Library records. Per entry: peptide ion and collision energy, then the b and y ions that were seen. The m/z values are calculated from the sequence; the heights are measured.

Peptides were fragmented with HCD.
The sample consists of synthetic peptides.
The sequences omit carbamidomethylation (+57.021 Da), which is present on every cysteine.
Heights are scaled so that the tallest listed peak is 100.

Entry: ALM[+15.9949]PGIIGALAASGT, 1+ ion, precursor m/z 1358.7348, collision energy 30
    185.128,"10" (b2)
    332.164,"56" (b3)
    335.156,"6" (y4)
    406.193,"5" (y5)
    486.238,"29" (b5)
    519.277,"5" (y6)
    599.322,"100" (b6)
    647.336,"6" (y8)
    712.406,"54" (b7)
    760.420,"19" (y9)
    769.428,"34" (b8)
    840.465,"70" (b9)
    953.549,"30" (b10)
    1024.586,"24" (b11)
    1027.578,"54" (y12)
    1095.623,"11" (b12)

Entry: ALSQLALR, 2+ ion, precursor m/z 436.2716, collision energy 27
    175.119,"7" (y1)
    185.128,"34" (b2)
    272.160,"4" (b3)
    288.203,"6" (y2)
    300.695,"2" (y5(2+))
    344.211,"6" (y6(2+))
    359.240,"24" (y3)
    400.219,"3" (b4)
    400.753,"2" (y7(2+))
    472.324,"39" (y4)
    513.303,"2" (b5)
    600.383,"17" (y5)
    687.415,"100" (y6)
    800.499,"2" (y7)

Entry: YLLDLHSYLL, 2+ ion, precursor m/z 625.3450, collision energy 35
    132.102,"41" (y1)
    245.186,"34" (y2)
    277.155,"100" (b2)
    390.239,"5" (b3)
    505.266,"11" (b4)
    632.340,"27" (y5)
    745.424,"21" (y6)
    755.409,"16" (b6)
    842.441,"95" (b7)
    860.451,"25" (y7)
    973.535,"54" (y8)
    1005.504,"25" (b8)
    1086.619,"15" (y9)
    1118.588,"9" (b9)

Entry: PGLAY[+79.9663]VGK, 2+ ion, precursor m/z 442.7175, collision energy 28
    147.113,"12" (y1)
    155.081,"44" (b2)
    204.134,"16" (y2)
    268.166,"17" (b3)
    303.203,"17" (y3)
    339.203,"7" (b4)
    365.680,"2" (y6(2+))
    546.232,"21" (y4)
    582.232,"18" (b5)
    617.269,"49" (y5)
    681.301,"7" (b6)
    730.354,"31" (y6)
    738.322,"3" (b7)
    787.375,"100" (y7)

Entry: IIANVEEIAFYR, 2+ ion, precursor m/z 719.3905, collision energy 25
    175.119,"7" (y1)
    227.175,"36" (b2)
    298.213,"12" (b3)
    338.182,"10" (y2)
    412.255,"10" (b4)
    485.251,"12" (y3)
    511.324,"8" (b5)
    556.288,"15" (y4)
    606.306,"8" (y10(2+))
    669.372,"15" (y5)
    769.409,"5" (b7)
    798.414,"15" (y6)
    927.457,"79" (y7)
    1026.526,"28" (y8)
    1140.568,"30" (y9)
    1211.605,"100" (y10)

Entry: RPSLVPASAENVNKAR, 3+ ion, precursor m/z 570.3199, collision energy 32
    175.119,"9" (y1)
    246.156,"7" (y2)
    277.176,"5" (b5(2+))
    294.185,"2" (y5(2+))
    325.703,"14" (b6(2+))
    351.206,"14" (y6(2+))
    361.221,"5" (b7(2+))
    374.251,"7" (y3)
    404.737,"7" (b8(2+))
    415.728,"9" (y7(2+))
    440.256,"5" (b9(2+))
    451.246,"11" (y8(2+))
    454.277,"23" (b4)
    488.294,"36" (y4)
    494.762,"14" (y9(2+))
    504.777,"5" (b10(2+))
    553.346,"100" (b5)
    561.799,"5" (b11(2+))
    578.807,"25" (y11(2+))
    587.362,"20" (y5)
    611.333,"5" (b12(2+))
    701.405,"39" (y6)
    721.436,"25" (b7)
    776.926,"2" (y15(2+))
    808.468,"20" (b8)
    830.448,"23" (y7)
    879.505,"16" (b9)
    901.485,"14" (y8)
    988.517,"16" (y9)
    1008.547,"11" (b10)
    1059.554,"7" (y10)
    1122.590,"7" (b11)
    1156.607,"9" (y11)

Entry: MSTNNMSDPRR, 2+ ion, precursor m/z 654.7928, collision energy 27
    175.119,"14" (y1)
    219.080,"2" (b2)
    428.273,"100" (y3)
    434.170,"2" (b4)
    438.211,"2" (y7(2+))
    545.757,"7" (y9(2+))
    548.213,"6" (b5)
    589.273,"4" (y10(2+))
    679.254,"6" (b6)
    761.372,"2" (y6)
    875.415,"2" (y7)
    881.313,"31" (b8)
    1134.467,"4" (b10)